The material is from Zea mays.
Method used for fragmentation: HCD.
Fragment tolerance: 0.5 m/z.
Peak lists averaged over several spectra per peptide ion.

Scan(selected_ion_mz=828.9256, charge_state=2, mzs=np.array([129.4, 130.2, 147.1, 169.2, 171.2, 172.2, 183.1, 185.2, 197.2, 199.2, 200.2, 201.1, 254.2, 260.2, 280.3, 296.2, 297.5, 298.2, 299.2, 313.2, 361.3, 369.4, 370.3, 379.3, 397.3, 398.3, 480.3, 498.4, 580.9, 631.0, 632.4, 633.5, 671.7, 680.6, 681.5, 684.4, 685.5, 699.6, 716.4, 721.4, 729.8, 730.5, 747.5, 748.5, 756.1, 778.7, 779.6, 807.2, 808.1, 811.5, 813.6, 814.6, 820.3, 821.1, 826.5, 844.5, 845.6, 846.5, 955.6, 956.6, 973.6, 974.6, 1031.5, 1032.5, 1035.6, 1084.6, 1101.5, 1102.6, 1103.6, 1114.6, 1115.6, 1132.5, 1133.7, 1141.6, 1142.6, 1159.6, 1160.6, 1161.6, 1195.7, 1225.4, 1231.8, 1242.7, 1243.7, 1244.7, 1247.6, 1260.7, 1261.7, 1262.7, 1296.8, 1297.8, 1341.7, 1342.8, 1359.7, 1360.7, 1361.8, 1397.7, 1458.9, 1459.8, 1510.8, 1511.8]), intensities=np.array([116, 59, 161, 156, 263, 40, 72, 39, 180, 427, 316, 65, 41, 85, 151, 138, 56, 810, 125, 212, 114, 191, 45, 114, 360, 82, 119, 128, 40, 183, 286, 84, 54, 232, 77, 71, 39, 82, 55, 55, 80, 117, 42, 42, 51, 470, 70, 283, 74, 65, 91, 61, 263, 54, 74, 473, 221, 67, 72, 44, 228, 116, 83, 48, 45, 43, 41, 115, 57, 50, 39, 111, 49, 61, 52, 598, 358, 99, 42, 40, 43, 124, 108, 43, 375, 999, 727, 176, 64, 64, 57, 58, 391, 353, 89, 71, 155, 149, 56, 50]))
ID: TPVVTGEEPDRDTLK - 0.99
Molecular formula: C70H117N19O27 | Intensity explained: 72% | Bond coverage: 13 of 14
Annotation: 147.1 [y1], 171.2 [a2], 199.2 [b2], 260.2 [y2], 280.3 [b3-H2O], 298.2 [b3], 361.3 [y3], 369.4 [a4], 379.3 [b4-H2O], 397.3 [b4], 398.3 [b4 isotope], 480.3 [b5-H2O], 498.4 [b5], 631.0 [y11 2+], 632.4 [y5], 633.5 [y5 isotope], 680.6 [y12 2+], 684.4 [b7], 685.5 [b7 isotope], 699.6 [b13 2+], 747.5 [y6], 778.7 [y14 2+], 813.6 [b8], 814.6 [b8 isotope], 820.3 [parent-H2O 2+], 826.5 [y7-H2O], 844.5 [y7], 845.6 [y7 isotope], 955.6 [y8-H2O], 956.6 [y8-H2O isotope], 973.6 [y8], 974.6 [y8 isotope], 1084.6 [y9-H2O], 1102.6 [y9], 1103.6 [y9 isotope], 1141.6 [y10-H2O], 1159.6 [y10], 1160.6 [y10 isotope], 1242.7 [y11-H2O], 1243.7 [y11-H2O isotope], 1260.7 [y11], 1261.7 [y11 isotope], 1296.8 [b12], 1297.8 [b12 isotope], 1341.7 [y12-H2O], 1342.8 [y12-NH3], 1359.7 [y12], 1360.7 [y12 isotope], 1397.7 [b13], 1458.9 [y13], 1459.8 [y13 isotope], 1510.8 [b14], 1511.8 [b14 isotope]